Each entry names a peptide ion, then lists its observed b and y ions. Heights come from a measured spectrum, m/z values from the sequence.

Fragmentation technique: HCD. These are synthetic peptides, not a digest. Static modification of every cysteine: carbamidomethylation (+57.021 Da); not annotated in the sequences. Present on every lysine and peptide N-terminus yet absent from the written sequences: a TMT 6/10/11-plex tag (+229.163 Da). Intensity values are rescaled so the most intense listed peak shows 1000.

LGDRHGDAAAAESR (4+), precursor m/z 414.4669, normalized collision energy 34
(175.119,90) "y1"
(231.619,30) "y4(2+)"
(262.151,410) "y2"
(267.138,20) "y5(2+)"
(270.159,20) "b5(3+)"
(327.509,490) "b7(3+)"
(336.206,20) "b4(2+)"
(343.254,10) "b1"
(351.188,100) "b8(3+)"
(374.867,20) "b9(3+)"
(391.194,300) "y3"
(404.735,20) "b5(2+)"
(433.246,20) "b6(2+)"
(462.231,370) "y4"
(490.759,1000) "b7(2+)"
(526.278,520) "b8(2+)"
(533.268,230) "y5"
(561.796,410) "b9(2+)"
(597.315,130) "b10(2+)"
(604.305,20) "y6"
(632.833,10) "b11(2+)"

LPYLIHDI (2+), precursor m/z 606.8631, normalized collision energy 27
(247.129,40) "y2"
(343.254,200) "b1"
(384.188,760) "y3"
(483.802,640) "b6(2+)"
(497.272,80) "y4"
(541.316,1000) "b7(2+)"
(603.370,100) "b3"
(610.356,20) "y5"
(716.454,440) "b4"
(829.539,930) "b5"
(870.472,70) "y7"
(966.597,10) "b6"

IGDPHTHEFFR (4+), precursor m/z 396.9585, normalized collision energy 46
(175.119,1000) "y1"
(322.187,500) "y2"
(343.254,460) "b1"
(400.276,460) "b2"
(469.256,440) "y3"
(515.303,960) "b3"
(598.298,340) "y4"
(612.355,50) "b4"
(735.357,130) "y5"
(836.405,90) "y6"

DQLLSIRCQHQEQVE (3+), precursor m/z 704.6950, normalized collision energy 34
(148.060,220) "y1"
(247.129,110) "y2"
(345.197,380) "b1"
(375.187,20) "y3"
(473.256,210) "b2"
(528.324,130) "b7(2+)"
(586.340,260) "b3"
(608.339,100) "b8(2+)"
(672.369,740) "b9(2+)"
(740.898,1000) "b10(2+)"
(786.456,90) "b5"
(804.928,220) "b11(2+)"
(869.449,280) "b12(2+)"
(933.478,110) "b13(2+)"
(1343.730,30) "b9"

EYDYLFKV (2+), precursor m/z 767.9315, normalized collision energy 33
(359.213,440) "b1"
(475.344,350) "y2"
(522.276,160) "b2"
(622.413,230) "y3"
(637.303,1000) "b3"
(709.392,780) "b7(2+)"
(735.497,180) "y4"
(800.366,240) "b4"
(898.560,590) "y5"
(913.450,250) "b5"
(1013.587,90) "y6"
(1060.519,220) "b6"
(1176.650,200) "y7"

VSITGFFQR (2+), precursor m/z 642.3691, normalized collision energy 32
(175.119,810) "y1"
(303.178,80) "y2"
(329.239,860) "b1"
(416.271,410) "b2"
(450.246,70) "y3"
(529.355,330) "b3"
(597.314,50) "y4"
(630.402,310) "b4"
(654.336,190) "y5"
(687.424,690) "b5"
(755.383,330) "y6"
(834.492,890) "b6"
(868.468,170) "y7"
(955.500,1000) "y8"
(981.561,360) "b7"
(1109.619,280) "b8"